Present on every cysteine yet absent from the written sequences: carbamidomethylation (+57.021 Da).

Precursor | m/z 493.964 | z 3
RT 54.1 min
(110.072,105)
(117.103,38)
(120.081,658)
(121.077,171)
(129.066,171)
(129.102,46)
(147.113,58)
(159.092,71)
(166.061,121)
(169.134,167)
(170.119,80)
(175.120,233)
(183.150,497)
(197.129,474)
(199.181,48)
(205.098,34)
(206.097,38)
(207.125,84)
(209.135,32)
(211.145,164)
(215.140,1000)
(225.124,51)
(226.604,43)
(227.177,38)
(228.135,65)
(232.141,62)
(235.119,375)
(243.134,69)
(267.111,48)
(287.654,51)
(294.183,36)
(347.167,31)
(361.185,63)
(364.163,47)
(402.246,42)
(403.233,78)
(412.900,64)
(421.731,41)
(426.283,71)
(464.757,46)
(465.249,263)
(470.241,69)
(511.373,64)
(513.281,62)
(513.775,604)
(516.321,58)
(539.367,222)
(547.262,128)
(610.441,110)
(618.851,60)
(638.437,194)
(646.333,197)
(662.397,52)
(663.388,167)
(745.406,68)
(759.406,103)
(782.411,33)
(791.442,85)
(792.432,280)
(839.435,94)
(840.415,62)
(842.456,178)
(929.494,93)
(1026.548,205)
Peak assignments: 175.120: y1+ +R; 361.185: y3+ +GE; 547.262: y4+ +W; 646.333: y5+ +V; 745.406: y6+ +V; 842.456: y7+ +P; 421.731: y7++; 662.397: y12++; 426.283: b4+; 539.367: b5+ +L; 638.437: b6+ +V; 511.373: a5+; 610.441: a6+; 159.092: imm. W
Possible peptides:
- RGVLLVPVVWGER | 99%
Chemical formula: C69H114N20O16
Calculated mass: 1478.8722 Da
Backbone bonds with an ion: 9 of 12
Observed mass: 1478.870 Da

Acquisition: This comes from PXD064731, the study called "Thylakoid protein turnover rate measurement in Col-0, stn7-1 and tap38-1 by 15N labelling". The sample under study is from Arabidopsis thaliana. Recorded for this sample: strain: Col-0; genotype: wild type; treatment: 15N metabolic labelling. The proteins had been digested by trypsin. Instrument and fragmentation method: Orbitrap Exploris 240, HCD.